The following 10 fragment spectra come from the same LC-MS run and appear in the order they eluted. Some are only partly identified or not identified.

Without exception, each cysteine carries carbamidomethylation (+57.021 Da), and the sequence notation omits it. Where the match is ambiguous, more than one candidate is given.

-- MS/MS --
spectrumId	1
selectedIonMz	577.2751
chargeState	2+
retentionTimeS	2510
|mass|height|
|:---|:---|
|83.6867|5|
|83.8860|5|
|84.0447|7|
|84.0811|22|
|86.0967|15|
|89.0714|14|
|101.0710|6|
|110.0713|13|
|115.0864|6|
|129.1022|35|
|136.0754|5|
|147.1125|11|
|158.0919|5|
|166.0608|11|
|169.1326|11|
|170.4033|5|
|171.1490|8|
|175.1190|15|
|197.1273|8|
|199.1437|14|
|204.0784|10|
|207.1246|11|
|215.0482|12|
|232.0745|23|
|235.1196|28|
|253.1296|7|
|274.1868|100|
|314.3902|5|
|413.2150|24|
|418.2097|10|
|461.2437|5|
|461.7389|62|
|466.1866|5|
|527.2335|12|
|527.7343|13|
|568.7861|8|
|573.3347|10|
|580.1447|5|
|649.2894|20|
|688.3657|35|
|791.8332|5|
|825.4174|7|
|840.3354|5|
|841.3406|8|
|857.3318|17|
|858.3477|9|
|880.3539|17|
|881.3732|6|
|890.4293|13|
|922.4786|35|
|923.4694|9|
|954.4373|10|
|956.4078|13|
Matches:
1. ACPHN[Deamidated]AIDVR (confident, 98%)
Bond coverage: 6 of 9 | Protein: Adenylyl-sulfate reductase subunit beta (aprB, A0A9E4N5I5) | Precursor neutral mass: 1152.536 Da
Interpreted peaks:
- 86.0967: immonium L/I
- 110.0713: immonium H
- 158.0919: y1-NH3
- 175.1190: y1
- 204.0784: a2
- 207.1246: internal PH-CO
- 232.0745: b2
- 235.1196: internal PH
- 274.1868: y2
- 413.2150: y7++
- 461.7389: y8++
- 466.1866: b4
- 573.3347: y5
- 649.2894: internal PHN[Deamidated]AID
- 688.3657: y6
- 825.4174: y7
- 880.3539: b8
- 922.4786: y8

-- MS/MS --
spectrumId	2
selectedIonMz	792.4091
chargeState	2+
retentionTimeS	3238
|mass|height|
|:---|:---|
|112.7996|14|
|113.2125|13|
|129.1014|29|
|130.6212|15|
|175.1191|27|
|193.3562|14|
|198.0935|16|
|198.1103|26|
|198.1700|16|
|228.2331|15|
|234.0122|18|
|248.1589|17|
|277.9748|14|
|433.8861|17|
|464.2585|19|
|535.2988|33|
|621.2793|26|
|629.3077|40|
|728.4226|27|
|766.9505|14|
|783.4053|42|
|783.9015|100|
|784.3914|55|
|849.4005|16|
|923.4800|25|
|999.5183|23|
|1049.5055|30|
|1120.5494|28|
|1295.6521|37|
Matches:
1. LAAAHASLLN[Deamidated]GSDNTK (fairly confident, 85%)
Bond coverage: 6 of 15 | Protein: Pyruvate, phosphate dikinase (ppdK, A0A9E4P7Z8) | Precursor neutral mass: 1582.804 Da
Interpreted peaks:
- 129.1014: y1-H2O
- 248.1589: y2
- 464.2585: b5
- 535.2988: b6
- 621.2793: y6
- 629.3077: y12++
- 783.4053: parent-H2O++
- 783.9015: parent-NH3++
- 849.4005: y8
- 1049.5055: y10
- 1120.5494: y11

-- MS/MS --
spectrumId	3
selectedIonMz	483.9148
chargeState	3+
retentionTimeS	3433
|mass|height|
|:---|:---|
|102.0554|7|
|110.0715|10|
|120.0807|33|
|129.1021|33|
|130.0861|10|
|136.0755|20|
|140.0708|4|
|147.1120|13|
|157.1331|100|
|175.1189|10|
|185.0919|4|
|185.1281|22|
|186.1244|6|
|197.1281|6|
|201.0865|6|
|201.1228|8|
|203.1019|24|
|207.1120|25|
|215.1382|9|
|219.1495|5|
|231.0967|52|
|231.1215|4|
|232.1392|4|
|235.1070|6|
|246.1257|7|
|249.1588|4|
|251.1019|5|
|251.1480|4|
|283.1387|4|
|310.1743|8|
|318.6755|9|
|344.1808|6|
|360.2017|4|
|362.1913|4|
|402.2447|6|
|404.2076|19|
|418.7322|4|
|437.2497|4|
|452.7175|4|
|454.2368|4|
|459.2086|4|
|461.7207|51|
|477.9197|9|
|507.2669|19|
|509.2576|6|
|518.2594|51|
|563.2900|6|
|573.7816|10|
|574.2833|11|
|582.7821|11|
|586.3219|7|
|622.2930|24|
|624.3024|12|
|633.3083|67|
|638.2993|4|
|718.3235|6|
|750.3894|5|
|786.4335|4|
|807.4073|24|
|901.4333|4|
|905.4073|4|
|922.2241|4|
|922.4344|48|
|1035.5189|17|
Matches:
1. AITELN[Deamidated]GKDFQGR (confident, 99%)
Bond coverage: 11 of 12 | Protein: RNA-binding protein (JAZ07_10870, A0A9E4KDN9) | Precursor neutral mass: 1448.723 Da
Interpreted peaks:
- 102.0554: immonium E
- 120.0807: immonium F
- 157.1331: a2
- 175.1189: y1
- 185.1281: b2
- 186.1244: internal GK
- 197.1281: internal IT-H2O
- 203.1019: internal TE-CO
- 215.1382: internal IT
- 231.0967: internal TE
- 232.1392: y2
- 344.1808: internal ITE
- 360.2017: y3
- 404.2076: y7++
- 452.7175: y8-H2O++
- 459.2086: internal TELN[Deamidated]
- 461.7207: y8++
- 507.2669: y4
- 509.2576: y9-H2O++
- 518.2594: y9++
- 573.7816: y10-H2O++
- 574.2833: y10-H2O++ isotope
- 582.7821: y10++
- 622.2930: y5
- 624.3024: y11-H2O++
- 633.3083: y11++
- 750.3894: y6
- 807.4073: y7
- 905.4073: y8-NH3
- 922.4344: y8
- 1035.5189: y9

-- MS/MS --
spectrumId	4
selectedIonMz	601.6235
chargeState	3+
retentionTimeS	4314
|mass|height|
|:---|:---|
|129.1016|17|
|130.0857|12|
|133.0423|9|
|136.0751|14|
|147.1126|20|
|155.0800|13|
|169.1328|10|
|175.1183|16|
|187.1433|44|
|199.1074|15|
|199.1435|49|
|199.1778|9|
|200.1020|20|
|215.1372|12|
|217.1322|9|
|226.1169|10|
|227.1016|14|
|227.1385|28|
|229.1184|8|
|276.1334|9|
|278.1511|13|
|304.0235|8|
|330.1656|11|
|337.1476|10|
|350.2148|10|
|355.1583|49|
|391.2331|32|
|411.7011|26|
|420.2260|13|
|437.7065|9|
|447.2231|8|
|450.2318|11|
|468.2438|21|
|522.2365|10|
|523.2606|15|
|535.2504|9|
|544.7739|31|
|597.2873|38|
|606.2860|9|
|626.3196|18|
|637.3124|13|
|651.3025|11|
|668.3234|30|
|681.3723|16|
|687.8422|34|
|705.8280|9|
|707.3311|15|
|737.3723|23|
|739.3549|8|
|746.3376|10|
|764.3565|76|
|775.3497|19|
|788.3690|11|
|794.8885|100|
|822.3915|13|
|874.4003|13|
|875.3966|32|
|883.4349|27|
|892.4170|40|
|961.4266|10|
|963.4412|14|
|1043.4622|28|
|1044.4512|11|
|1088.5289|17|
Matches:
1. [Delta:H(2)C(2)]-EAQLEAATAQGTADAAMK (fairly confident, 90%)
Bond coverage: 15 of 17 | Protein: Lpp/OprI family alanine-zipper lipoprotein (JAZ07_04105, A0A9E4K9U5) | Precursor neutral mass: 1801.849 Da
Interpreted peaks:
- 129.1016: y1-H2O
- 130.0857: y1-NH3
- 147.1126: y1
- 199.1074: a2
- 227.1016: b2
- 278.1511: y2
- 337.1476: b3-H2O
- 355.1583: b3
- 420.2260: y4
- 437.7065: y9-H2O++
- 450.2318: b4-H2O
- 468.2438: b4
- 535.2504: y5
- 597.2873: b5
- 606.2860: y6
- 651.3025: b6-NH3
- 668.3234: b6
- 707.3311: y7
- 739.3549: b7
- 746.3376: y8-H2O
- 764.3565: y8
- 822.3915: b8-H2O
- 874.4003: y9-H2O
- 875.3966: y9-NH3
- 892.4170: y9
- 963.4412: y10

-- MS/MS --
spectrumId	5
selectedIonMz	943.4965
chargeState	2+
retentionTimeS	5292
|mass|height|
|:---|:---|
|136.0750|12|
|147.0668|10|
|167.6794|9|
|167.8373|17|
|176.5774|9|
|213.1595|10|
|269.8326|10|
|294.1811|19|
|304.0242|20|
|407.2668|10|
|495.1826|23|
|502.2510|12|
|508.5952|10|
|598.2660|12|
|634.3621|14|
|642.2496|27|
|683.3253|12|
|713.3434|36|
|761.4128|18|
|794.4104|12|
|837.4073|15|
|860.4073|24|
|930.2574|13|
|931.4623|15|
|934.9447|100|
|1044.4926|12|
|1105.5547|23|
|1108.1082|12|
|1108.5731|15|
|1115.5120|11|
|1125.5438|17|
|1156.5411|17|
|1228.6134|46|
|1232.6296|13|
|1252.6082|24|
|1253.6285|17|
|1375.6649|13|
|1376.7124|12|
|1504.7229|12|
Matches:
1. VIGINHFGESAPAGELFK (fairly confident, 90%)
Bond coverage: 6 of 17 | Protein: Transketolase (tkt, A0A9E4N6I2) | Precursor neutral mass: 1884.978 Da
Interpreted peaks:
- 213.1595: b2
- 294.1811: y2
- 407.2668: y3
- 634.3621: b6
- 761.4128: y7
- 837.4073: y16++
- 1105.5547: y11
- 1252.6082: y12

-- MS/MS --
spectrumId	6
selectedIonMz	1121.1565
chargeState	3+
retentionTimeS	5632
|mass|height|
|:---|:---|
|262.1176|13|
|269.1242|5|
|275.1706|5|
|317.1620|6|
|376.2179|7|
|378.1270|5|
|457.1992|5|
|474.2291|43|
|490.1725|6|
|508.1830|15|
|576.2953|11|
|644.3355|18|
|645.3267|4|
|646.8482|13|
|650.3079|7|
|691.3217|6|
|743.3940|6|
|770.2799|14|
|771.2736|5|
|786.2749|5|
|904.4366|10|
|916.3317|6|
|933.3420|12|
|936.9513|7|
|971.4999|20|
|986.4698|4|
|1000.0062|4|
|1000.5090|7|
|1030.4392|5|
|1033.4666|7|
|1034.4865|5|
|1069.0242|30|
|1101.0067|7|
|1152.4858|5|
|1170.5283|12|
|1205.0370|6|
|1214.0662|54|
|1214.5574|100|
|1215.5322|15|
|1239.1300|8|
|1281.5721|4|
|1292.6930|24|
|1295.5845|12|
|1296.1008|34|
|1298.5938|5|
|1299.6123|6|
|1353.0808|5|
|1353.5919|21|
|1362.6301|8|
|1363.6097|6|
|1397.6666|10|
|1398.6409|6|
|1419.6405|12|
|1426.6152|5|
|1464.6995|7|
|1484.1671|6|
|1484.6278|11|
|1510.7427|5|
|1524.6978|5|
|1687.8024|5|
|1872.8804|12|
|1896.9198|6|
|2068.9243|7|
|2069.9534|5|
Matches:
1. FGGMDFDYPETETETEIVQHEGGVDAETAGK via the M+2 peak (confident, 99%)
Bond coverage: 16 of 30 | Protein: CbbQ/NirQ/NorQ/GpvN family protein (JAZ07_12195, A0A9E4KDS7) | Precursor neutral mass: 3360.448 Da (M+2 peak)
Interpreted peaks:
- 262.1176: b3
- 275.1706: y3
- 376.2179: y4
- 378.1270: internal DFD
- 490.1725: b5-H2O
- 508.1830: b5
- 576.2953: y6
- 691.3217: y7
- 770.2799: b7
- 904.4366: y10
- 933.3420: b8
- 1033.4666: y11
- 1101.0067: y21++
- 1170.5283: y12
- 1205.0370: y23-H2O++
- 1214.0662: y23++
- 1214.5574: y23++ isotope
- 1281.5721: y13-NH3
- 1295.5845: y24++
- 1298.5938: y13
- 1397.6666: y14
- 1426.6152: y26++
- 1484.1671: y27++
- 1510.7427: y15

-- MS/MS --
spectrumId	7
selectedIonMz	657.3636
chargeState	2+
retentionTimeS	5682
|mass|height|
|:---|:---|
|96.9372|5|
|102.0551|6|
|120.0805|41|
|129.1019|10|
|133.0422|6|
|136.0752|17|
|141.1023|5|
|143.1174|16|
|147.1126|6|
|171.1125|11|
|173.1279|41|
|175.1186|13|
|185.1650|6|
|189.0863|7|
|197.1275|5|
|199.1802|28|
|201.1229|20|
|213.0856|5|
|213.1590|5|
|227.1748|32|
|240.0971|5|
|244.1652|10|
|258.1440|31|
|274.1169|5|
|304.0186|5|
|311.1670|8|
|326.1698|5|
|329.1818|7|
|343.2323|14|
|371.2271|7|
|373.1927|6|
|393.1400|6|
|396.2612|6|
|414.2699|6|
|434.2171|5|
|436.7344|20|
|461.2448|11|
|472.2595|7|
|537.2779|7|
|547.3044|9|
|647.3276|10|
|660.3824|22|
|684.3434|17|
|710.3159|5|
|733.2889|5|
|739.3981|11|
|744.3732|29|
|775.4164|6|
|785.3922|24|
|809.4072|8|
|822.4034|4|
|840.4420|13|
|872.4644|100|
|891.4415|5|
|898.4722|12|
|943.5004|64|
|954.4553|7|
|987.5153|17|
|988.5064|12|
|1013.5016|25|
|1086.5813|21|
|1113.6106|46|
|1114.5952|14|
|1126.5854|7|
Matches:
1. SIGIAPDILVCR (fairly confident, 85%)
2. SIGIAPDVLICR (doubtful, 15%)
More than one peptide fits the precursor and some of the fragments.
Bond coverage: 9 of 11 | Protein: CTP synthase (pyrG, A0A2T3H674) | Precursor neutral mass: 1312.713 Da
Interpreted peaks, taking the likeliest candidate:
- 133.0422: immonium C(cam)
- 143.1174: internal IG-CO
- 171.1125: internal IG
- 173.1279: a2
- 175.1186: y1
- 185.1650: internal LV-CO
- 199.1802: internal IL-CO
- 201.1229: b2
- 213.0856: internal PD
- 213.1590: internal LV
- 227.1748: internal IL
- 258.1440: b3
- 326.1698: internal PDI
- 343.2323: a4
- 371.2271: b4
- 373.1927: internal LVC
- 434.2171: y3
- 436.7344: y7++
- 472.2595: y8++
- 547.3044: y4
- 660.3824: y5
- 775.4164: y6
- 872.4644: y7
- 943.5004: y8
- 1113.6106: y10

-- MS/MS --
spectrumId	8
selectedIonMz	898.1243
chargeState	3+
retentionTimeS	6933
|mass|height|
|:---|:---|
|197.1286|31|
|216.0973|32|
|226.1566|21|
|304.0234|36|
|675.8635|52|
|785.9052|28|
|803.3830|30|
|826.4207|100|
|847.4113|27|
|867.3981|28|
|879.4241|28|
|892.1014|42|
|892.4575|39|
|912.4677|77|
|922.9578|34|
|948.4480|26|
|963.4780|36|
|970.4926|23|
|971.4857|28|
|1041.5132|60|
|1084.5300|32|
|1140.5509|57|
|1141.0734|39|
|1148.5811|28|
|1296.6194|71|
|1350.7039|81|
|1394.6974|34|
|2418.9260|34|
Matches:
1. NTPVN[Deamidated]DGGIGPVGYPLVADLNHAICK (tentative, 55%)
2. NTPVNDGGIGPVGYPLVADLNHAICK via the M+1 peak (doubtful, 30%)
The 1 Da shift has two readings: isotope or deamidation.
Protein: Thioredoxin peroxidase (JAZ07_08700, A0A9E4PYX8) | Precursor neutral mass: 2691.351 Da
Interpreted peaks, taking the likeliest candidate:
- 197.1286: internal PV
- 216.0973: b2
- 675.8635: y12++
- 785.9052: y14++
- 826.4207: y15-H2O++
- 892.1014: parent-H2O+++
- 892.4575: parent-NH3+++
- 912.4677: y17++
- 970.4926: y8
- 1041.5132: y9
- 1141.0734: y22++
- 1350.7039: y12

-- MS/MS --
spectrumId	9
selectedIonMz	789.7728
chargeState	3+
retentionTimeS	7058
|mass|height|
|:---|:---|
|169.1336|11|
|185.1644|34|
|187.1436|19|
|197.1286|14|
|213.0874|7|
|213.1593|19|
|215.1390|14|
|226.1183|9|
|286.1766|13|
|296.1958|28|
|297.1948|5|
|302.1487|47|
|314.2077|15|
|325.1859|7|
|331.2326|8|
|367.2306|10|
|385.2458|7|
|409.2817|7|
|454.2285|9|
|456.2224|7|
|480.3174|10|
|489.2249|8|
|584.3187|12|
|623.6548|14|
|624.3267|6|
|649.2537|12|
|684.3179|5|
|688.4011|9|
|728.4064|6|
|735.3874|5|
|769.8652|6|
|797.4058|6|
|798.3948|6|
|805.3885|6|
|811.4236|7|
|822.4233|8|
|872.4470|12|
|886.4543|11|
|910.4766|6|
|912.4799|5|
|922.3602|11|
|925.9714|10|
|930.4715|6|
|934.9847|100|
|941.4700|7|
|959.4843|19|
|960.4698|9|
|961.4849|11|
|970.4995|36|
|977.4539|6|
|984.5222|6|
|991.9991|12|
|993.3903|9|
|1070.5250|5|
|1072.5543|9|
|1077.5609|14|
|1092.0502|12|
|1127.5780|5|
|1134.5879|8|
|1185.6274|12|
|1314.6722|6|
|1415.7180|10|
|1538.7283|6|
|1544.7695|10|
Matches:
1. VITIAPGAVETELLSHTTSDAIK via the M+1 peak (confident, 99%)
Bond coverage: 15 of 22 | Precursor neutral mass: 2366.297 Da (M+1 peak)
Interpreted peaks:
- 185.1644: a2
- 187.1436: internal IT-CO
- 197.1286: internal IT-H2O
- 213.1593: b2
- 215.1390: internal IT
- 226.1183: internal APG
- 286.1766: internal TIA
- 296.1958: b3-H2O
- 314.2077: b3
- 325.1859: internal PGAV
- 331.2326: y3
- 409.2817: b4-H2O
- 454.2285: internal PGAVE
- 480.3174: b5-H2O
- 584.3187: y11-H2O++
- 735.3874: y7
- 822.4233: y15++
- 872.4470: y8
- 886.4543: y17++
- 925.9714: y18-H2O++
- 934.9847: y18++
- 941.4700: y9-H2O
- 959.4843: y9
- 961.4849: y19-H2O++
- 970.4995: y19++
- 1072.5543: y10
- 1077.5609: y21++
- 1185.6274: y11
- 1314.6722: y12
- 1415.7180: y13
- 1544.7695: y14

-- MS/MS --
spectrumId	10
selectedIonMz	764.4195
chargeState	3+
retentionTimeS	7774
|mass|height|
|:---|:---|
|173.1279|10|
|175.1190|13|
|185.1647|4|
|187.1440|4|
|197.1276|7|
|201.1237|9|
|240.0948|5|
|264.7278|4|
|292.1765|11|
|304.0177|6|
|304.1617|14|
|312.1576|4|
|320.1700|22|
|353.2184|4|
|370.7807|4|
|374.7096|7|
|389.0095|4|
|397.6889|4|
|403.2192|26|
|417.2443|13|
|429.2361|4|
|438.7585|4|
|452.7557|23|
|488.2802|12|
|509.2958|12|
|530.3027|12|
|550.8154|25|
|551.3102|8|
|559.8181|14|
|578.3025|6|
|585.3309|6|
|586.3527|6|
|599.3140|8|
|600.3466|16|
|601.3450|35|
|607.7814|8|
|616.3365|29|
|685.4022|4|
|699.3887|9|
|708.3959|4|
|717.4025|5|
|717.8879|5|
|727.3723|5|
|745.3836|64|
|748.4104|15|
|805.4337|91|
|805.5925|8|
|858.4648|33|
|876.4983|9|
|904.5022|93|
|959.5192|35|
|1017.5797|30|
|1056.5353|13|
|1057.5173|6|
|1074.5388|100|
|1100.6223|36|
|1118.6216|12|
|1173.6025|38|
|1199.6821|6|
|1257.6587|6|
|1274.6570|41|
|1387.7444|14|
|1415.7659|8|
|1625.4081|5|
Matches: unknown
Precursor neutral mass: 2290.237 Da

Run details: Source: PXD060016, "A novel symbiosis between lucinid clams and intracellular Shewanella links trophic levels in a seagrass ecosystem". Conditions of this sample: organism: Loripes orbiculatus with symbionts (Candidatus Thiodiazotropha taylori, Shewanella sp.); material: gill tissue; setting: intertidal seagrass sediment. Enzymatic digestion was performed using trypsin. The peptide ions were fragmented by HCD; the mass spectrometer was Q Exactive HF.